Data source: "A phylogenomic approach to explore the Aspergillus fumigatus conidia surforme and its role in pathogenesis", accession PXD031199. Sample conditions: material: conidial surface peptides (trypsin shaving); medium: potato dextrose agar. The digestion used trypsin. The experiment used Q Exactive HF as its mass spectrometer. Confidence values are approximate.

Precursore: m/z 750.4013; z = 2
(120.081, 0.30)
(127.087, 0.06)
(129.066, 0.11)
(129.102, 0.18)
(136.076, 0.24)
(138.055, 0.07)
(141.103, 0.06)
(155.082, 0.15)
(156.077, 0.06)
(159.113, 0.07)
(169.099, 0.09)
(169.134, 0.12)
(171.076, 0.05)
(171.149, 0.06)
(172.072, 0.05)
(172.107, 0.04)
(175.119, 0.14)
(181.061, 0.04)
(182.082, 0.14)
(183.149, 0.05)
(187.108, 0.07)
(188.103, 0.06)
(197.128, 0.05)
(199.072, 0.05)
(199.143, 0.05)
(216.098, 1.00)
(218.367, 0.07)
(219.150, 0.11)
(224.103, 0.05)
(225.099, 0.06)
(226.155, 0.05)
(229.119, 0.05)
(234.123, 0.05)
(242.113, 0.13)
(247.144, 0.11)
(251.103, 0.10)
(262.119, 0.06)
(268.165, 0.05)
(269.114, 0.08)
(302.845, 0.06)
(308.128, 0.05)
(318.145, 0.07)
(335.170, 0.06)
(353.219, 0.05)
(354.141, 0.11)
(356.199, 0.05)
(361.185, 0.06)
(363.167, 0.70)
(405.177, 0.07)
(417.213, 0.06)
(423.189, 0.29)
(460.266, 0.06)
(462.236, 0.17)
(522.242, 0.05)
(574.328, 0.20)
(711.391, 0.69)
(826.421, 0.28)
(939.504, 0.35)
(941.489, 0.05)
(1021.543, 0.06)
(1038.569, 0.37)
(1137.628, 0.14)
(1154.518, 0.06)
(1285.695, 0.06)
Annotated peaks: 120.081 -> imm F; 171.149 -> int VV-CO; 175.119 -> y1; 188.103 -> a2; 199.072 -> b2-NH3; 199.143 -> int VV; 216.098 -> b2; 219.150 -> int FV-CO; 229.119 -> int ID; 234.123 -> int NF-CO; 247.144 -> int FV; 262.119 -> int NF; 335.170 -> a3; 356.199 -> y6²⁺; 361.185 -> int NFV; 363.167 -> b3; 462.236 -> b4; 574.328 -> y5; 711.391 -> y6; 826.421 -> y7; 939.504 -> y8; 1021.543 -> y9-NH3; 1038.569 -> y9; 1137.628 -> y10
Peptide matches:
1. TNFVVIDHGQTLR - 0.99
Explained intensity: 61%
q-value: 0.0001
Neutral mass: 1498.788 Da
Cleavage: one end was not made by the enzyme
Residues whose order the peaks leave open: T1-N2, G9-L12